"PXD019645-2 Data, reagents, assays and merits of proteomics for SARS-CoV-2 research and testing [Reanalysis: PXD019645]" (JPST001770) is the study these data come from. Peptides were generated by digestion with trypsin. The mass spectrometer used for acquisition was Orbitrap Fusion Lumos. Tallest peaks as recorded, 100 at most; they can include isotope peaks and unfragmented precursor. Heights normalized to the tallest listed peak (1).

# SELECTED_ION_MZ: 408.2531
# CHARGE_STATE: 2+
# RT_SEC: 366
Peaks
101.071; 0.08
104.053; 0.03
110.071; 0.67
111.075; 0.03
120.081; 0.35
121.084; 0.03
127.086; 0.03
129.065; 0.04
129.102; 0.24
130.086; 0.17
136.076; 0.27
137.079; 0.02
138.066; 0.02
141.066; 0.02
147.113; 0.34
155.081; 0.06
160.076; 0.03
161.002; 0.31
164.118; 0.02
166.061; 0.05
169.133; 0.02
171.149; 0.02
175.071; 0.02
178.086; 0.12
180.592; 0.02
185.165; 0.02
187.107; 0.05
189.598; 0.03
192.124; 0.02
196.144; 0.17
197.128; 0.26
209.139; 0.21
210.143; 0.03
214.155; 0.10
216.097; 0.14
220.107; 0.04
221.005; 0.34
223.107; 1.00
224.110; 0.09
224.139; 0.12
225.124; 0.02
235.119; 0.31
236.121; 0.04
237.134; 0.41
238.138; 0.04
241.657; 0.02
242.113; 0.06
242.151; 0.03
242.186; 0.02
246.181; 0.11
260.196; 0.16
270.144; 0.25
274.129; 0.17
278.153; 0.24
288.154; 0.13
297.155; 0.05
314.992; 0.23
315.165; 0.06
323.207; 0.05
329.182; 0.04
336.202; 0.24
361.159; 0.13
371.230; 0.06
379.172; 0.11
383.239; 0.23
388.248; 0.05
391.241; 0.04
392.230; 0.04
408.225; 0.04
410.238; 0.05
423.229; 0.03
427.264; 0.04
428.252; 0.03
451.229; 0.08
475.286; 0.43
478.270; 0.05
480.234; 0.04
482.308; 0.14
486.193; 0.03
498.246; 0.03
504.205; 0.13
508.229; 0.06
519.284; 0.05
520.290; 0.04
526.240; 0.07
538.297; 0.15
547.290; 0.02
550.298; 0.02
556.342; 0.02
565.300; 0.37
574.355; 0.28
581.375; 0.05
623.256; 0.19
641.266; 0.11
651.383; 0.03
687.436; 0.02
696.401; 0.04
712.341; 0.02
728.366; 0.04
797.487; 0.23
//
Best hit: QLVSQLK [high, 99%]
Modified residues: none
Formula: C36H66N10O11
Precursor error: +0.5 ppm
Share of listed intensity explained: 20%
Peak annotations:
147.113  y1
260.196  y2
475.286  y4
574.355  y5
687.436  y6
242.151  b2
428.252  b4
129.102  y1-H2O
130.086  y1-NH3
242.186  y2-H2O
371.230  y3-NH3
556.342  y5-H2O
224.139  b2-H2O
225.124  b2-NH3
323.207  b3-H2O
410.238  b4-H2O
538.297  b5-H2O
651.383  b6-H2O
101.071  a1
214.155  a2